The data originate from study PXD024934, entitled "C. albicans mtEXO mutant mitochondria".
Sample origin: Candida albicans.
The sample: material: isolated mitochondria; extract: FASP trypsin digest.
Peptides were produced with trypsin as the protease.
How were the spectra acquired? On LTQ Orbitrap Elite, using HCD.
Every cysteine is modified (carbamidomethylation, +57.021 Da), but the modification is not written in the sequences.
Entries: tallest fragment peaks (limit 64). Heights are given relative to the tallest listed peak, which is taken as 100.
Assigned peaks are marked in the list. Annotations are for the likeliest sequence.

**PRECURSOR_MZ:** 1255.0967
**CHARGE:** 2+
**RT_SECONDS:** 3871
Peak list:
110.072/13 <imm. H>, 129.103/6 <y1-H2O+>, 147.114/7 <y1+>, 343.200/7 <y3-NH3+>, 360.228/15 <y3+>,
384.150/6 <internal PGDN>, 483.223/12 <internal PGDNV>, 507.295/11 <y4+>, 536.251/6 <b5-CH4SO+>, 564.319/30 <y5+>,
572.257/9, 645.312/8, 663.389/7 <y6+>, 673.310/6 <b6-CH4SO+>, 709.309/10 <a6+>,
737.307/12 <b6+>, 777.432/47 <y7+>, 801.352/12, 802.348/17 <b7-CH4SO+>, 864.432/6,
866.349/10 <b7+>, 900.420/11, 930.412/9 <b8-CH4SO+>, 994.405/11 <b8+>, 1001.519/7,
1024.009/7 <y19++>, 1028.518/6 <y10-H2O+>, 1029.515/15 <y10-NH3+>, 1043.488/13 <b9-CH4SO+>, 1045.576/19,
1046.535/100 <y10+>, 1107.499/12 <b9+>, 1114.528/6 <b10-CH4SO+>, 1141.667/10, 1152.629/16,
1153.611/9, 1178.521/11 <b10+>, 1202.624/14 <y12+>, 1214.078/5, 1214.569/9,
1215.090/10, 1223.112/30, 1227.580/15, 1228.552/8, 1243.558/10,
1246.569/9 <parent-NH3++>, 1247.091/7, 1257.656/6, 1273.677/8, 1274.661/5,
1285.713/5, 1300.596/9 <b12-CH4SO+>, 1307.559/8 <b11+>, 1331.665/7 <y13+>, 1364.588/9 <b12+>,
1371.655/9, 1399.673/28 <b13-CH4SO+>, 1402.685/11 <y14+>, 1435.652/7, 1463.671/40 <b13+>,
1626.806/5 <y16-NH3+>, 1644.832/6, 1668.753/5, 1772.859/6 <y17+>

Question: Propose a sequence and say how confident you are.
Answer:
1) SVEM(ox)HHEQLAEGVPGDNVGFNVK | 0.99